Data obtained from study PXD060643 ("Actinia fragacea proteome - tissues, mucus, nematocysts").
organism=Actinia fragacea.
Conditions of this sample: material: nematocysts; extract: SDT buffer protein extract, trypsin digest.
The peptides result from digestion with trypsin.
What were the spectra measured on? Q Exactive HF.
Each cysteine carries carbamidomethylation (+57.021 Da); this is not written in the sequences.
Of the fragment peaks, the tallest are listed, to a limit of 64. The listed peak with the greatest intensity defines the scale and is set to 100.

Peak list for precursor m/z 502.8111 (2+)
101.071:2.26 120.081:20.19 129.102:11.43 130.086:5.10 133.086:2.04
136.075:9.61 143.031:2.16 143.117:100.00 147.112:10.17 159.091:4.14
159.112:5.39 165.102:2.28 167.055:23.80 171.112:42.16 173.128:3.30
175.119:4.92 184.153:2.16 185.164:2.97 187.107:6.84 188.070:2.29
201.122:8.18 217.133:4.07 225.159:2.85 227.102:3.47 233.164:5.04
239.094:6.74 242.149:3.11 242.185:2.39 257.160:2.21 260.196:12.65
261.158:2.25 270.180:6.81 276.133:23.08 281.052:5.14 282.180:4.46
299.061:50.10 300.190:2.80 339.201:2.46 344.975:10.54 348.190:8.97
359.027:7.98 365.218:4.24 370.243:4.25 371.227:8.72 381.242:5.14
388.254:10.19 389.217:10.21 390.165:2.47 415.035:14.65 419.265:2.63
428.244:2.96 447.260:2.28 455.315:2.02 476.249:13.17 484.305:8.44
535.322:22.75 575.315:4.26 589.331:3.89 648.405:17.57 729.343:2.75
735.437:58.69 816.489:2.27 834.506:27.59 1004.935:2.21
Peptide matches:
- GIVSLFQIK | confident, 99%
Chemical formula: C48H81N11O12
Calculated mass: 1003.6066 Da
Precursor error: +1.0 ppm
Backbone bonds with an ion: 7 of 8
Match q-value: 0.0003
From protein: Uncharacterized protein LOC116290940 isoform X2 (LOC116290940, A0A6P8HMQ2)
Measured neutral mass: 1003.608 Da
Peak annotations: imm(Q) at 101.07, imm(F) at 120.08, y(1)-H2O at 129.10, y(1)-NH3 at 130.09, a(2) at 143.12, y(1) at 147.11, int(VS-CO) at 159.11, b(2) at 171.11, int(SL-CO) at 173.13, int(VS) at 187.11, int(SL) at 201.12, int(LF-CO) at 233.16, int(QI) at 242.15, a(3) at 242.19, y(2) at 260.20, int(LF) at 261.16, b(3) at 270.18, int(FQ) at 276.13, int(IVS-H2O) at 282.18, int(IVS) at 300.19, b(4)-H2O at 339.20, int(SLF) at 348.19, y(3)-H2O at 370.24, y(3)-NH3 at 371.23, y(3) at 388.25, int(LFQ) at 389.22, int(VSLF) at 447.26, int(SLFQ) at 476.25, y(4) at 535.32, y(5) at 648.41, y(6) at 735.44, y(7)-H2O at 816.49, y(7) at 834.51